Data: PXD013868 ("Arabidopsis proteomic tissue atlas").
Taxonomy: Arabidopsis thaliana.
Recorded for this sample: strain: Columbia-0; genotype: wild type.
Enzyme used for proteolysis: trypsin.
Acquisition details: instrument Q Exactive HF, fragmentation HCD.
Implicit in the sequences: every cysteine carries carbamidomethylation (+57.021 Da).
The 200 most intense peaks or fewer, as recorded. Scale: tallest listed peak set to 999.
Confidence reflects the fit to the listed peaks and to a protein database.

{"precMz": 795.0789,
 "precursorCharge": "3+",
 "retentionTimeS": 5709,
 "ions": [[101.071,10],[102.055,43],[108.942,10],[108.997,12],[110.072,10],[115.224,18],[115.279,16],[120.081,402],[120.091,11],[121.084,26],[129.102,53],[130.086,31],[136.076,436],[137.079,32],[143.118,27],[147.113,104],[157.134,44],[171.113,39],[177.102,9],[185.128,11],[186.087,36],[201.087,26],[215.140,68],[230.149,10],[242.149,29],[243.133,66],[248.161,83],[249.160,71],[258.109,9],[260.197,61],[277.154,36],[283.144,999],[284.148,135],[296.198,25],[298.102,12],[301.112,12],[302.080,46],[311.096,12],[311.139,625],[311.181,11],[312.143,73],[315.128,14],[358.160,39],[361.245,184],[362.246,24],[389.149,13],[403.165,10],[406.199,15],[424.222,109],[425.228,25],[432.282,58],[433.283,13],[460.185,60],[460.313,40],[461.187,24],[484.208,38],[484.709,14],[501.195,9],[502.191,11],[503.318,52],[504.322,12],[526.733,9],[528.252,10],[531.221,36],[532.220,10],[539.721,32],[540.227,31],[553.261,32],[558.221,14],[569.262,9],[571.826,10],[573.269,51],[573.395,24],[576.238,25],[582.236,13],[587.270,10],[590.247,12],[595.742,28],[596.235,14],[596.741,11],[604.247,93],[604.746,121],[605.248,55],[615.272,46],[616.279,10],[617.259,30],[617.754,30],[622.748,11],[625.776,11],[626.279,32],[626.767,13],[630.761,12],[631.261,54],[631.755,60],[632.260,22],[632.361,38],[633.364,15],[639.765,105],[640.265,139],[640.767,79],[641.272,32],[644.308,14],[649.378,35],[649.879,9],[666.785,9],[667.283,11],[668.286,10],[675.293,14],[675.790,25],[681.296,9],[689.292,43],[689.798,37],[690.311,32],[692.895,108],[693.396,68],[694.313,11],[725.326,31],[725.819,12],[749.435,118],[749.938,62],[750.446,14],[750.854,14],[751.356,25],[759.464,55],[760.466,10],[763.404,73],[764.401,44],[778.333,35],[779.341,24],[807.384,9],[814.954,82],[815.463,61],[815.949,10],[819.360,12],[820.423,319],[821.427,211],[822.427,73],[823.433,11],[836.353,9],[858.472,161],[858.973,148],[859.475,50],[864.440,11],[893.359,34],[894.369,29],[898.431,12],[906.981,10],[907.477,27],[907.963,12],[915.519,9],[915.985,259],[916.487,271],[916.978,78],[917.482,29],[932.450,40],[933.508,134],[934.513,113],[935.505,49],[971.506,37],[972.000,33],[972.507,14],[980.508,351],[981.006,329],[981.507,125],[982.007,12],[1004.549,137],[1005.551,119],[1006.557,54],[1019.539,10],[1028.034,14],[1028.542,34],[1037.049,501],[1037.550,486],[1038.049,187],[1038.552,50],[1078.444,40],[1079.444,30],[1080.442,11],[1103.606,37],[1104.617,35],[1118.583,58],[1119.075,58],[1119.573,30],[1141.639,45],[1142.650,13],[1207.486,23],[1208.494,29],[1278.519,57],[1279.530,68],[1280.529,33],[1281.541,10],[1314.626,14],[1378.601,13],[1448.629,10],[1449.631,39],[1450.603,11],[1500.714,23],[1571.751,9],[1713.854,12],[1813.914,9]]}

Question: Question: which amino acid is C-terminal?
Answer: Lysine (K).

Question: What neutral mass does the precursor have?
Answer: 2382.215 Da, found by subtracting 1.00728 from the m/z and multiplying the difference by 3.

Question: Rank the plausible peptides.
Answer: FYLEDSMISRPGLDGEIVTIK
ID confidence: 0.99

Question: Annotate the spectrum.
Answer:
- immonium E, 102.055
- immonium F, 120.081
- immonium F 13C, 121.084
- y1-H2O, 129.102
- y1-NH3, 130.086
- immonium Y, 136.076
- immonium Y 13C, 137.079
- int. GL-CO, 143.118
- y1, 147.113
- int. GL, 171.113
- int. TI, 215.140
- int. LE, 243.133
- int. YL-CO, 249.160
- y2, 260.197
- int. YL, 277.154
- a2, 283.144
- a2 13C, 284.148
- b2, 311.139
- int. RPG, 311.181
- b2 13C, 312.143
- int. LED, 358.160
- y3, 361.245
- y3 13C, 362.246
- int. YLE, 406.199
- b3, 424.222
- b3 13C, 425.228
- y4, 460.313
- b4, 553.261
- y5, 573.395
- y12++, 649.378
- y12++ 13C, 649.879
- y13++, 692.895
- y13++ 13C, 693.396
- y14++, 749.435
- y14++ 13C, 749.938
- y14++ 13C2, 750.446
- y7, 759.464
- y7 13C, 760.466
- y15++, 814.954
- y15++ 13C, 815.463
- y16++, 858.472
- y16++ 13C, 858.973
- y16++ 13C2, 859.475
- y17-H2O++, 906.981
- y17-NH3++, 907.477
- y17++, 915.985
- y17++ 13C, 916.487
- y18-H2O++, 971.506
- y18-H2O++ 13C, 972.000
- y18-H2O++ 13C2, 972.507
- y18++, 980.508
- y18++ 13C, 981.006
- y18++ 13C2, 981.507
- y18++ 13C3, 982.007
- y19-H2O++, 1028.034
- y19-NH3++, 1028.542
- y19++, 1037.049
- y19++ 13C, 1037.550
- y19++ 13C2, 1038.049
- y19++ 13C3, 1038.552
- y20++, 1118.583
- y11, 1141.639
- y11 13C, 1142.650
Probably co-isolated: GFCHLYDGQEAVAIGMEAAITK, charge 3, m/z 794.38; its peaks: y2 248.161, y4 432.282, y5 503.318, b5 615.272, y6 632.361, y7 763.404, b6 778.333, y8 820.423, b7 893.359, y9 933.508, y10 1004.549, b9 1078.444, y11 1103.606, b10 1207.486, b11 1278.519, b13 1448.629